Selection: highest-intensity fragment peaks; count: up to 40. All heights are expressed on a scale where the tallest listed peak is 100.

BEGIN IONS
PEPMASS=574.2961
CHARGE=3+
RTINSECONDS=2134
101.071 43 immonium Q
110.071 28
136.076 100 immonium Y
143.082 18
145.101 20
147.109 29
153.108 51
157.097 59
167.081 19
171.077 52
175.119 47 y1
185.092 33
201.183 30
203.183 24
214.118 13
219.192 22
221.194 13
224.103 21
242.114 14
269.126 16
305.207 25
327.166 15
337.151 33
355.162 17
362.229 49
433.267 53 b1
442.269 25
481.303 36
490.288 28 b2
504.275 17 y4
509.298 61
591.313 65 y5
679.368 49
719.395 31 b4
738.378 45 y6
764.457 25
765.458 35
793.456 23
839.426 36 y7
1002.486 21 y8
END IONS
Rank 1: [iTRAQ8plex]-QGTQYTFSSIER
Probability: 99%
Modifications: an iTRAQ 8-plex tag on the N-terminus; Elemental formula: C68[13C]7H117N20[15N]O25; Mass error: -4.1 ppm; Share of listed intensity explained: 36%; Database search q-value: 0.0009; Neutral mass: 1719.866 Da; Residues whose order the peaks leave open: T3-Q4, S9-E11

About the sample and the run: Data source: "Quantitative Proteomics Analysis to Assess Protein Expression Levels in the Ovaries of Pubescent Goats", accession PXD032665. Source species: Capra hircus. Experimental condition: strain: Anhui white goat; material: ovary; itraq mix: prepubertal and pubertal ovaries. Proteins were digested with trypsin. Instrument for these spectra: Q Exactive HF.